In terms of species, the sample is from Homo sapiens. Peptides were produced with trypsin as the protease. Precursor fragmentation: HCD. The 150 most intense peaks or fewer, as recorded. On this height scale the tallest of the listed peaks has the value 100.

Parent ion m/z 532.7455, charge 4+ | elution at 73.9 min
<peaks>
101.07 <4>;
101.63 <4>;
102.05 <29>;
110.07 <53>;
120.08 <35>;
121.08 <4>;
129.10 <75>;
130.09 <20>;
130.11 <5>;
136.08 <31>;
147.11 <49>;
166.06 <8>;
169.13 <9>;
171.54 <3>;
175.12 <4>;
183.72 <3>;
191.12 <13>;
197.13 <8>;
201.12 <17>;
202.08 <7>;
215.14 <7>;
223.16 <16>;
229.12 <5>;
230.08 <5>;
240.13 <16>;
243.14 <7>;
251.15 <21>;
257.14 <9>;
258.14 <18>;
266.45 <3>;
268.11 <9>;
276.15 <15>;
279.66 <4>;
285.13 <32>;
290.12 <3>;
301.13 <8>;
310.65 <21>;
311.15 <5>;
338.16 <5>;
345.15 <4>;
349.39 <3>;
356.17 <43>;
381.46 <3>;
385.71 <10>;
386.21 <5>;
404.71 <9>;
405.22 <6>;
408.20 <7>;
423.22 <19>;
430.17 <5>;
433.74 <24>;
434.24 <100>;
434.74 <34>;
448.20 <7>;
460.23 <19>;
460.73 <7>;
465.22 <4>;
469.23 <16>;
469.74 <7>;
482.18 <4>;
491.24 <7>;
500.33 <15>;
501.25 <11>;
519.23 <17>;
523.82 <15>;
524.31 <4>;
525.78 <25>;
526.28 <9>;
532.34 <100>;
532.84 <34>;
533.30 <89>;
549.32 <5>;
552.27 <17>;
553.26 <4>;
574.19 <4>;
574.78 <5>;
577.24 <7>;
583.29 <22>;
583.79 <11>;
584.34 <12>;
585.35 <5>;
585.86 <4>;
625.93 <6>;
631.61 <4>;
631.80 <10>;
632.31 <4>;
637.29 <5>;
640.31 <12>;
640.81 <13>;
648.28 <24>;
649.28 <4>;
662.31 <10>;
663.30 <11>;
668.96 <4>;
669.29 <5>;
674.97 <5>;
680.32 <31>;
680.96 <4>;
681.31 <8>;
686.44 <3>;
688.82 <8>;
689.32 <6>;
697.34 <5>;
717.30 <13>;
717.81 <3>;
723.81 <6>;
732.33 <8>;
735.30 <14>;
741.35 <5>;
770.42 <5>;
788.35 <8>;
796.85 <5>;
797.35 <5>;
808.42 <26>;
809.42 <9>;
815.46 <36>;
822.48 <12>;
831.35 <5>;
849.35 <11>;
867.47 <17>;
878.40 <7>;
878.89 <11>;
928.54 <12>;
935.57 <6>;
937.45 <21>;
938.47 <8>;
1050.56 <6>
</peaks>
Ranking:
1. AFHYESNNDLEKQEFEK: 99%
Formula: C94H134N24O33 | Theoretical neutral mass: 2126.9545 Da | Bonds covered: 15 of 16 | Neutral mass: 2126.953 Da | Residues the ladder does not order: A1-F2
Fragment annotation: 147.11 (y1), 276.15 (y2), 423.22 (y3), 552.27 (y4), 680.32 (y5), 808.42 (y6), 404.71 (y6 2+), 937.45 (y7), 469.23 (y7 2+), 525.78 (y8 2+), 583.29 (y9 2+), 640.31 (y10 2+), 697.34 (y11 2+), 465.22 (y11 3+), 637.29 (y15 3+), 356.17 (b3), 519.23 (b4), 648.28 (b5), 735.30 (b6), 849.35 (b7), 129.10 (y1-H2O), 130.09 (y1-NH3), 258.14 (y2-H2O), 662.31 (y5-H2O), 663.30 (y5-NH3), 460.23 (y7-H2O 2+), 574.78 (y9-NH3 2+), 631.80 (y10-NH3 2+), 688.82 (y11-NH3 2+), 732.33 (y12-NH3 2+), 796.85 (y13-NH3 2+), 878.40 (y14-NH3 2+), 338.16 (b3-H2O), 717.30 (b6-H2O), 831.35 (b7-H2O), 191.12 (a2), 491.24 (a4), 201.12 (internal-DL-CO), 202.08 (internal-SN), 215.14 (internal-LE-CO), 229.12 (internal-DL), 230.08 (internal-ND), 243.14 (internal-LE), 257.14 (internal-FH-CO), 285.13 (internal-FH), 301.13 (internal-HY), 448.20 (internal-FHY), 577.24 (internal-FHYE), 101.07 (Imm-Q), 102.05 (Imm-E), 110.07 (Imm-H), 120.08 (Imm-F), 136.08 (Imm-Y), 121.08 (Imm-F 13C), 130.11 (y1-H2O 13C), 460.73 (y7-H2O 2+ 13C), 526.28 (y8 2+ 13C), 583.79 (y9 2+ 13C), 640.81 (y10 2+ 13C), 649.28 (b5 13C), 797.35 (y13-NH3 2+ 13C), 809.42 (y6 13C), 878.89 (y14-NH3 2+ 13C)